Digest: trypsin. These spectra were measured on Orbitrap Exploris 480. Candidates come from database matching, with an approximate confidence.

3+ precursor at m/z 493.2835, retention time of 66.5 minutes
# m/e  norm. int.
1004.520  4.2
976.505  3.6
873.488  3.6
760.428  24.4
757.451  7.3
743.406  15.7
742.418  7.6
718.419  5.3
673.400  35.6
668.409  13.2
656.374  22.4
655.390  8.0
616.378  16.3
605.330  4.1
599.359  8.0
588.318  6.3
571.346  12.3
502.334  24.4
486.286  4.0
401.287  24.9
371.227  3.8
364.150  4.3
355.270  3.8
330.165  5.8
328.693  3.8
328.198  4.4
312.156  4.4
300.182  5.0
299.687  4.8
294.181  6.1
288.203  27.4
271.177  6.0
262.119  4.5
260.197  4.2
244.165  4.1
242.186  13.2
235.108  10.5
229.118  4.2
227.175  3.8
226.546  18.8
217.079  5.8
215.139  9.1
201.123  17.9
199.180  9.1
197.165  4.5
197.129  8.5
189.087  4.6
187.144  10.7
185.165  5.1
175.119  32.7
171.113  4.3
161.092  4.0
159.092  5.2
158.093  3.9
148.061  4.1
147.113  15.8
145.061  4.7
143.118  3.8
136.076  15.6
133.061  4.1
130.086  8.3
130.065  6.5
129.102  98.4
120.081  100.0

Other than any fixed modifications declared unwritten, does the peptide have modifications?
No, nothing to report.

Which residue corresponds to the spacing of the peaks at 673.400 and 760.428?
Observed 87.028, residue mass 87.032, matched to serine (S).

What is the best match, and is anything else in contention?
IKITDFSGNTLIR, 98%

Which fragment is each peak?
| m/z | ion |
|---|---|
| 120.081 | imm(F) |
| 673.400 | y6+ |
| 175.119 | y1+ |
| 288.203 | y2+ |
| 401.287 | y3+ |
| 760.428 | y7+ |
| 502.334 | y4+ |
| 656.374 | y6-NH3+ |
| 616.378 | y5+ |
| 743.406 | y7-NH3+ |
| 242.186 | b2+ |
| 571.346 | b5+ |
| 187.144 | int(IT-CO) |
| 235.108 | int(FS) |
| 199.180 | int(LI-CO) |
| 215.139 | int(IT) |
| 197.129 | int(IT-H2O) |
| 655.390 | y6-H2O+ |
| 742.418 | y7-H2O+ |
| 271.177 | y2-NH3+ |
| 330.165 | int(ITD) |
| 718.419 | b6+ |
| 300.182 | y5-NH3++ |
| 299.687 | y5-H2O++ |
| 145.061 | int(SG) |
| 328.198 | y6-H2O++ |
| 312.156 | int(ITD-H2O) |
| 364.150 | int(TDF) |
| 1004.520 | y9-H2O+ |
| 158.093 | y1-NH3+ |
| 328.693 | y6-NH3++ |
| 355.270 | b3+ |
| 227.175 | int(LI) |
| 976.505 | b9+ |

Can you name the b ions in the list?
b2, b3, b5, b6 and b9.

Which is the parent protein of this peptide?
Glutamine--fructose-6-phosphate aminotransferase [isomerizing] (glmS, H9UCB6), residues 218 to 230.